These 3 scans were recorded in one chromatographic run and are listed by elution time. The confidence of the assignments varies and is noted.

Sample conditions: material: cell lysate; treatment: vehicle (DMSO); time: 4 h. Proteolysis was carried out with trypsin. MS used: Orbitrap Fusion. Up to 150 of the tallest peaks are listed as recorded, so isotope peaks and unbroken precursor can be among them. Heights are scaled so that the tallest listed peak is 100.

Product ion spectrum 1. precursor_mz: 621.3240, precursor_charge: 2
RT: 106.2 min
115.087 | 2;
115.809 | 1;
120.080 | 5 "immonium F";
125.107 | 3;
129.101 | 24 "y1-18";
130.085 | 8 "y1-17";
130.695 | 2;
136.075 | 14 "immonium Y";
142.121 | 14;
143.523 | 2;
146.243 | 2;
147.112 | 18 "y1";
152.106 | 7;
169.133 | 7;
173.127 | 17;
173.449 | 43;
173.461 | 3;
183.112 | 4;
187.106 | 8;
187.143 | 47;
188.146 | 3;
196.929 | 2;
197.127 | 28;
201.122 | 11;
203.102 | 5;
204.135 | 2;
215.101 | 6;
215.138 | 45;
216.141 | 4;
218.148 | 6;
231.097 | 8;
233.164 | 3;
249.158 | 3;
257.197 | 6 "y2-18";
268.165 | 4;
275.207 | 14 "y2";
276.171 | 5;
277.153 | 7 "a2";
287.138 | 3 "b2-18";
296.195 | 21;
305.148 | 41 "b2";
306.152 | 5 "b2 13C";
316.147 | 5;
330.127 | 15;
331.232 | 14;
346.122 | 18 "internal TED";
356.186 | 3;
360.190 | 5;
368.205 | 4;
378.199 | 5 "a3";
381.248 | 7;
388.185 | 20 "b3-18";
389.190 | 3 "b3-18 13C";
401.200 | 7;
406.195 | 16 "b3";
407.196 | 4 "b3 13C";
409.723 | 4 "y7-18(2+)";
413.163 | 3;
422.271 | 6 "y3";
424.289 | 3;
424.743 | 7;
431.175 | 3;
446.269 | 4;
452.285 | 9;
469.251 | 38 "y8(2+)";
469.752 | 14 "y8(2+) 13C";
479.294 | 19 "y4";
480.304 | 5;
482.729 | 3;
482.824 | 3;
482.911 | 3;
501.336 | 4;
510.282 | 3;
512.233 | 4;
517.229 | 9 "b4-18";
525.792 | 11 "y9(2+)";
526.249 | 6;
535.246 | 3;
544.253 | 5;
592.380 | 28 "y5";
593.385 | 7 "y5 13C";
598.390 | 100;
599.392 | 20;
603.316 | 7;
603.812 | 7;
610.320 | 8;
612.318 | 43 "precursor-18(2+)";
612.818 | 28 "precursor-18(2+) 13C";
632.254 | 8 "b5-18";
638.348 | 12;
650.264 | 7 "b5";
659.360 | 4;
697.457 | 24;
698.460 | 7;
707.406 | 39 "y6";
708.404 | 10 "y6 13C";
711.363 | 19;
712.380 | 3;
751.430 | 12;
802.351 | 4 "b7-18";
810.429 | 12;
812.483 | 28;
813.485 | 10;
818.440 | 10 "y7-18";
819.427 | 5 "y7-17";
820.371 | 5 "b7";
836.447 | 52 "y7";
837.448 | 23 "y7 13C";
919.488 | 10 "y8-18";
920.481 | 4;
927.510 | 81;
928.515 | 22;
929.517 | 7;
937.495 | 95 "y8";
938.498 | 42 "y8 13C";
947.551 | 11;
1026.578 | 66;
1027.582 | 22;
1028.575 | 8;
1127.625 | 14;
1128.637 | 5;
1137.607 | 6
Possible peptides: {"[Formyl]-YLTEDLGFKK": "75%"}

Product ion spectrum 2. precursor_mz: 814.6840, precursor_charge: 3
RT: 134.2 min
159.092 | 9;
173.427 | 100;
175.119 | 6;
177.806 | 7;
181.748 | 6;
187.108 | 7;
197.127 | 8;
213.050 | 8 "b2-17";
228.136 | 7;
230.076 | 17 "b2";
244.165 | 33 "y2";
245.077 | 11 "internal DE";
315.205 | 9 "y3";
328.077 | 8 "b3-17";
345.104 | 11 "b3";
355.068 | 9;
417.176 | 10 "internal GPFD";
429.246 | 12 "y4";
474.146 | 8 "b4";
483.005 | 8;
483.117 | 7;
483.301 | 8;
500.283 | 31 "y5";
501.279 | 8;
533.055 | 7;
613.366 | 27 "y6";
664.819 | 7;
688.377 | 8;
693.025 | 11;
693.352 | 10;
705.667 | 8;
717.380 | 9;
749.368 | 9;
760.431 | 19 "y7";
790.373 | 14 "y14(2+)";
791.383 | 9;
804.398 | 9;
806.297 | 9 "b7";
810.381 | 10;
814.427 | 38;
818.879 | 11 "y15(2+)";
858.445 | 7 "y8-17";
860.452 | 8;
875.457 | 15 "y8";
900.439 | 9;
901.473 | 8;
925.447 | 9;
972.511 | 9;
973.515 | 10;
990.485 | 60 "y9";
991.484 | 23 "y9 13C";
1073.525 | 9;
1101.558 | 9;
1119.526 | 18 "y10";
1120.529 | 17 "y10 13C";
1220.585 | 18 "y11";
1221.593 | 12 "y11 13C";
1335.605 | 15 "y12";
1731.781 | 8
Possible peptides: {"DNDEANFGPFDTEDDFLANAPK": "99%"}
Formula: C106H148N26O41
Calculated mass: 2441.0295 Da
From protein: Glucan-binding YG repeat protein (ABID13_002364, A0ABV2FXG7)
Protein's organism: Enterocloster citroniae
Specificity: one end was not made by the enzyme

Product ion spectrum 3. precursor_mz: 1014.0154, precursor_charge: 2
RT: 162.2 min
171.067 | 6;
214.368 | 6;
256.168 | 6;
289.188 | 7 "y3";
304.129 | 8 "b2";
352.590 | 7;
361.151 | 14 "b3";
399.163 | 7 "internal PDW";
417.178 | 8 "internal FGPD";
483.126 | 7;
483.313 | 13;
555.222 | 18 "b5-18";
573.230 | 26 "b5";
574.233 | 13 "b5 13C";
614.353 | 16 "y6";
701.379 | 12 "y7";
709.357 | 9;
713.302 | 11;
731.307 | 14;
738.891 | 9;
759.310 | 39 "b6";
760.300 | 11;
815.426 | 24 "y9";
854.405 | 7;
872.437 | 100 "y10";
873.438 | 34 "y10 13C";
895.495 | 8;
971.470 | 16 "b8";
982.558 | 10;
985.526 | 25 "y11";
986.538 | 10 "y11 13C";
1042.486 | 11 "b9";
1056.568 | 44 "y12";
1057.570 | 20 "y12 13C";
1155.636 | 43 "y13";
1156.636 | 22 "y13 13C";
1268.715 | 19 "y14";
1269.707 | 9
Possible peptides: {"[Formyl]-QFGPDWIVAIGGGSPIDAAK": "90%"}
Formula: C93H139N23O28
Calculated mass: 2026.0160 Da
From protein: NADPH-dependent butanol dehydrogenase (adh, C0D5Y6)
Protein's organism: [Clostridium] asparagiforme